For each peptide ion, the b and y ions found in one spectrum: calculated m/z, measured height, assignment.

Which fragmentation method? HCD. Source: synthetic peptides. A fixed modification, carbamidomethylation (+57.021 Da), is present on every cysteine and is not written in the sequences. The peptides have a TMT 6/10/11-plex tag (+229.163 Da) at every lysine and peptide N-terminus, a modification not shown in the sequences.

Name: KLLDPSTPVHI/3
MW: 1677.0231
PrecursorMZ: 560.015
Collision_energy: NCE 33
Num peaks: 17
132.102 1 y1+
269.161 46 y2+
294.218 1 b1++
350.760 2 b2++
368.229 1 y3+
407.302 5 b3++
464.815 100 b4++
513.342 1 b5++
556.858 8 b6++
566.330 1 y5+
607.381 51 b7++
655.908 7 b8++
705.442 95 b9++
750.414 16 y7+
773.971 1 b10++
928.623 6 b4+
1213.756 1 b7+

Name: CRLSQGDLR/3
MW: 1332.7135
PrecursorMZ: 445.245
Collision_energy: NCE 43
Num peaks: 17
175.119 64 y1+
273.655 7 b2++
288.203 100 y2+
330.197 1 b3++
373.713 4 b4++
390.201 8 b1+
403.230 2 y3+
437.742 4 b5++
460.251 6 y4+
466.253 5 b6++
523.766 37 b7++
546.302 2 b2+
580.308 2 b8++
588.310 5 y5+
675.342 8 y6+
746.418 2 b4+
788.426 3 y7+

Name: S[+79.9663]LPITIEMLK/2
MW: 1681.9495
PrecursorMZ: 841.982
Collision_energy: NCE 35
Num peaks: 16
376.276 54 y1+
397.169 57 b1+
489.360 26 y2+
510.253 10 b2+
587.359 6 y8++
620.400 33 y3+
720.389 10 b4+
749.443 36 y4+
862.527 21 y5+
963.575 30 y6+
1063.564 6 b7+
1076.659 5 y7+
1173.711 100 y8+
1194.604 3 b8+
1286.796 21 y9+
1307.688 3 b9+

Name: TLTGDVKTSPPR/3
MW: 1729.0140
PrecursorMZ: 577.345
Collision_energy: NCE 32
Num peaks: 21
175.119 5 y1+
331.218 7 b1+
369.224 9 y3+
444.302 5 b2+
456.257 4 y4+
457.785 3 y6++
507.319 100 y7++
545.350 3 b3+
557.304 4 y5+
564.832 2 y8++
587.366 10 b7++
593.343 5 y9++
602.371 2 b4+
637.890 8 b8++
643.867 8 y10++
681.406 37 b9++
700.409 14 y11++
717.398 49 b5+
729.932 2 b10++
778.458 8 b11++
816.466 2 b6+

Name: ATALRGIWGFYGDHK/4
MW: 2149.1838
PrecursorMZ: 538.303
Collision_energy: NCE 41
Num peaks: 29
257.171 63 y2++
301.207 6 b1+
314.684 11 y3++
343.195 13 y4++
371.742 7 b5++
376.276 100 y1+
400.253 5 b6++
402.255 6 b2+
424.727 13 y5++
456.795 7 b7++
473.292 13 b3+
498.261 2 y6++
513.335 42 y2+
526.772 6 y7++
549.835 8 b8++
578.345 67 b9++
586.376 6 b4+
592.312 3 b14+++
619.811 5 y8++
628.362 8 y3+
651.880 35 b10++
685.383 18 y4+
733.411 6 b11++
761.922 5 b12++
819.435 33 b13++
848.446 4 y5+
1052.536 1 y7+
1155.684 3 b9+
1302.752 1 b10+

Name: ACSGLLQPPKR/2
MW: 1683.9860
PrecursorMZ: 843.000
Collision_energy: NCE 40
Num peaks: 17
175.119 62 y1+
301.207 53 b1+
461.238 41 b2+
548.270 16 b3+
605.291 53 b4+
629.430 13 y3+
718.376 93 b5+
726.482 100 y4+
755.944 7 b10++
831.460 72 b6+
854.541 12 y5+
959.518 86 b7+
967.625 21 y6+
1080.709 6 y7+
1137.731 21 y8+
1224.763 22 y9+
1384.793 25 y10+

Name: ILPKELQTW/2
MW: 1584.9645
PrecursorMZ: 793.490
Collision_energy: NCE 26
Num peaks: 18
205.097 2 y1+
306.145 7 y2+
343.254 43 b1+
434.203 3 y3+
455.828 5 b4++
456.338 65 b2+
520.349 24 b5++
565.824 2 y7++
576.891 24 b6++
622.366 5 y8++
640.921 100 b7++
691.445 100 b8++
1033.588 3 y6+
1039.692 5 b5+
1130.641 77 y7+
1152.776 8 b6+
1243.725 43 y8+
1280.834 6 b7+

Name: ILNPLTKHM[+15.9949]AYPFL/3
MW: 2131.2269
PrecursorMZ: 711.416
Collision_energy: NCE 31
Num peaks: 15
279.170 21 y2+
343.254 10 b1+
376.223 100 y3+
456.338 8 b2+
539.286 19 y4+
570.381 40 b3+
619.915 47 b7++
688.445 37 b8++
761.963 18 b9++
780.518 5 b5+
797.481 29 b10++
879.013 60 b11++
881.566 2 b6+
894.418 2 y7+
1352.723 2 y9+

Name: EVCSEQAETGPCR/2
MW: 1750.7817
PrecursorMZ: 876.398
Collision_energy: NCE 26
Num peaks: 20
175.119 20 y1+
359.213 86 b1+
432.202 19 y3+
458.281 77 b2+
489.224 34 y4+
590.271 100 y5+
618.312 25 b3+
705.344 14 b4+
719.314 14 y6+
790.351 21 y7+
834.386 44 b5+
918.410 45 y8+
962.445 19 b6+
1033.482 15 b7+
1047.452 11 y9+
1134.484 14 y10+
1162.525 50 b8+
1263.572 13 b9+
1294.515 20 y11+
1393.583 20 y12+

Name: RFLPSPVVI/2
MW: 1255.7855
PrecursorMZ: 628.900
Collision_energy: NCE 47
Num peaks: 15
132.102 22 y1+
231.170 31 y2+
372.242 56 b4++
386.271 60 b1+
415.758 100 b5++
427.292 9 y4+
464.284 86 b6++
513.819 19 b7++
514.324 6 y5+
533.340 28 b2+
646.424 64 b3+
743.477 8 b4+
830.509 48 b5+
927.561 8 b6+
1026.630 5 b7+

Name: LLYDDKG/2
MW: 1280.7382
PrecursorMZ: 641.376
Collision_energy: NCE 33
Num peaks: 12
343.254 74 b1+
433.297 100 y2+
456.338 45 b2+
470.253 3 y6++
548.324 52 y3+
603.860 16 b6++
619.402 15 b3+
663.351 23 y4+
734.429 39 b4+
826.414 31 y5+
849.456 43 b5+
939.498 36 y6+

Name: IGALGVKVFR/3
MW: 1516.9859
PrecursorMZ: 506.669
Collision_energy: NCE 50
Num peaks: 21
175.119 100 y1+
322.187 18 y2+
343.254 30 b1+
389.760 1 y4++
400.276 63 b2+
421.256 12 y3+
467.805 2 y6++
471.313 89 b3+
524.347 2 y7++
549.376 11 b7++
559.866 1 y8++
584.397 27 b4+
588.377 5 y9++
641.418 58 b5+
740.487 14 b6+
778.514 6 y4+
877.582 1 y5+
934.604 7 y6+
1047.688 3 y7+
1118.725 2 y8+
1175.746 9 y9+

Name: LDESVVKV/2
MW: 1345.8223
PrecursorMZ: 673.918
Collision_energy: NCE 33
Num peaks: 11
343.254 42 b1+
458.281 75 b2+
475.344 49 y2+
574.413 41 y3+
587.324 33 b3+
615.379 100 b7++
760.513 27 y5+
773.424 28 b5+
872.493 33 b6+
889.556 46 y6+
1004.583 37 y7+

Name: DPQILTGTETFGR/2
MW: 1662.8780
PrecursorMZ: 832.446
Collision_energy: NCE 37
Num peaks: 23
175.119 13 y1+
232.140 3 y2+
345.197 96 b1+
379.209 4 y3+
442.250 3 b2+
480.257 15 y4+
570.308 26 b3+
609.299 3 y5+
660.351 2 y12++
683.393 22 b4+
710.347 2 y6+
767.368 12 y7+
796.477 14 b5+
868.416 17 y8+
897.524 6 b6+
954.546 3 b7+
981.500 21 y9+
1055.593 3 b8+
1094.584 14 y10+
1184.636 3 b9+
1222.643 5 y11+
1319.695 100 y12+
1489.774 3 b12+